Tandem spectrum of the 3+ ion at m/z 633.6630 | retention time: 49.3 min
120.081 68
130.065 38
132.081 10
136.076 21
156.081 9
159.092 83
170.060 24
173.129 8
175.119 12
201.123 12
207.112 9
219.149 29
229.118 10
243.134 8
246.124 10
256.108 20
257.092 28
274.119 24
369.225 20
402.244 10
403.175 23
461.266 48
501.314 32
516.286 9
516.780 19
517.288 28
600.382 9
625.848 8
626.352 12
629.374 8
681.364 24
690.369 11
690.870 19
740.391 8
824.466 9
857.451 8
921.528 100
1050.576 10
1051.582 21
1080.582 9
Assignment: WSFVESLEPSHVVQVR
Assignment confidence: confident, 99%
Modified residues: none | Monoisotopic mass: 1897.9686 Da | Intensity explained: 70% | Taxon: Homo sapiens | Order taken from the database: W1-S2, F3-V4, S6-L7, Q14-V15
Assignments: y1 = 175.119 | y3 = 402.244 | y4 = 501.314 | y5 = 600.382 | y6^2 = 369.225 | y7 = 824.466 | y8 = 921.528 | y8^2 = 461.266 | y9 = 1050.576 | y11^2 = 625.848 | y12^2 = 690.369 | b2 = 274.119 | y9-18^2 = 516.780 | y12-18^2 = 681.364 | b2-18 = 256.108 | b3-18 = 403.175 | a2 = 246.124 | int(SL-28) = 173.129 | int(SL) = 201.123 | int(VE) = 229.118 | int(LE) = 243.134 | F immonium = 120.081 | W immonium = 159.092 | y11^2 isotope = 626.352 | y12^2 isotope = 690.870

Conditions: Species: Homo sapiens. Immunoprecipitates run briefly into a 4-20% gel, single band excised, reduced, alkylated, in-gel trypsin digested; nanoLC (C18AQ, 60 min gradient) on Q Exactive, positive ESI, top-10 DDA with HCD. Protease: trypsin. Acquisition: HCD on Q Exactive.